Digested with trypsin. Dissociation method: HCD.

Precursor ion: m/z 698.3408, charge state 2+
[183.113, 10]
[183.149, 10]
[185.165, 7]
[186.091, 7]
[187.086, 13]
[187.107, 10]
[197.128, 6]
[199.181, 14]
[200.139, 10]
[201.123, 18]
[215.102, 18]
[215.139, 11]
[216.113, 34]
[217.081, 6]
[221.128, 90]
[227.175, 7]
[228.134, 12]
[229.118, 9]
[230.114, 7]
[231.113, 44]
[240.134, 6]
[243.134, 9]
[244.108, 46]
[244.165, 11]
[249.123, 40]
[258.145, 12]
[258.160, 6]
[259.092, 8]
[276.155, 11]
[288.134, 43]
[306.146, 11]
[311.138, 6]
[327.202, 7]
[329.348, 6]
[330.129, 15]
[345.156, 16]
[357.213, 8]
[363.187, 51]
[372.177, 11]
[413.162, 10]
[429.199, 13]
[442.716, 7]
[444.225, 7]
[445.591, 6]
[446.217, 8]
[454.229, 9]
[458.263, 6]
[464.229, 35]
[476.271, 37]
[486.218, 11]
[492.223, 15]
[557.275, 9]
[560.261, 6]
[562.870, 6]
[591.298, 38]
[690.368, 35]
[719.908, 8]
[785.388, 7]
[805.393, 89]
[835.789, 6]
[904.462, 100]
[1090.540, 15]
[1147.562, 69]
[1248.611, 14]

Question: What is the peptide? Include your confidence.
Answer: FTGWVDVDLSEK
Match probability: 0.99

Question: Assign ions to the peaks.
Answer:
ion	m/z
y8	904.462
a2	221.128
b7	805.393
y10	1147.562
y3	363.187
GW internal	244.108
b2-H2O	231.113
b3-H2O	288.134
b2	249.123
b5	591.298
y4	476.271
y6	690.368
a4	464.229
GW-CO internal	216.113
LS internal	201.123
VD internal	215.102
TGW internal	345.156
y9	1090.540
DVD internal	330.129
b4	492.223
y11	1248.611
VDVD internal	429.199
y2-H2O	258.145
b3	306.146
y2	276.155
LS-H2O internal	183.113
VD-CO internal	187.107
DL internal	229.118
y8-NH3 2+	444.225
SE internal	217.081
y4-H2O	458.263

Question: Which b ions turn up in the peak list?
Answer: b2, b3, b4, b5 and b7.

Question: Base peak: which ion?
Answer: The m/z 904.462 peak is y8, meaning the last 8 residues (VDVDLSEK), charge 1+.